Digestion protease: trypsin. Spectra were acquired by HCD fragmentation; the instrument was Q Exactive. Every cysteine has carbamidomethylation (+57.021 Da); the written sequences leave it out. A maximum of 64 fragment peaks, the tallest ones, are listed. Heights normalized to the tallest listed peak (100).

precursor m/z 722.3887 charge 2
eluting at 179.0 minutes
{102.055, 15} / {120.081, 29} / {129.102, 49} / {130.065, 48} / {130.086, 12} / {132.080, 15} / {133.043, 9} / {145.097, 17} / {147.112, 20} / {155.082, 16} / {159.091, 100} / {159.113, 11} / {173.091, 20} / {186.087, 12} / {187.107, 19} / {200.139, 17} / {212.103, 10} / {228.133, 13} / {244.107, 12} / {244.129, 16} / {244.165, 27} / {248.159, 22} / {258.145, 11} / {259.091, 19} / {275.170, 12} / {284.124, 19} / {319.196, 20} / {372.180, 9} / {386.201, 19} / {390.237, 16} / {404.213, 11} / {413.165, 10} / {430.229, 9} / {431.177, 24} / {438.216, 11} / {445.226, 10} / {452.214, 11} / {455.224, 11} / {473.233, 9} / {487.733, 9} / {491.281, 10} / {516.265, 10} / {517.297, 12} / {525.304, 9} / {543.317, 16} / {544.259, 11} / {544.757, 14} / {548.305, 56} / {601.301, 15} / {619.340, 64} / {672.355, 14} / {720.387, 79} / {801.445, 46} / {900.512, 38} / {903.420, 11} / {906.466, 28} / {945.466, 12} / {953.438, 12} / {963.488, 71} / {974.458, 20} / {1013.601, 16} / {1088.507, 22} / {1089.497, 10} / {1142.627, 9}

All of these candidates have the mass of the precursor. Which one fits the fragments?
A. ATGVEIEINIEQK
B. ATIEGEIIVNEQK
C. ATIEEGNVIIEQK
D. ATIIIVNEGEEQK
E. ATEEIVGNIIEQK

Best fit: E

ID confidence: very high
Explained peaks:
mz,ion
147.112,y1
275.170,y2
404.213,y3
517.297,y4
801.445,y7
900.512,y8
1013.601,y9
173.091,b2
431.177,b4
544.259,b5
129.102,y1-H2O
130.086,y1-NH3
258.145,y2-NH3
386.201,y3-H2O
155.082,b2-H2O
284.124,b3-H2O
413.165,b4-H2O
145.097,a2
516.265,a5
102.055,immonium E
Probable second peptide in the scan: VSDKIECAANLGWTAGTAATK/3 at m/z 722.03, with b2 187.107, y2 248.159, y3 319.196, y4 390.237, b4 430.229, y5 491.281, y6 548.305, y7 619.340, b6 672.355, y8 720.387, b8 903.420, y9 906.466, y10 963.488, b9 974.458, b10 1088.507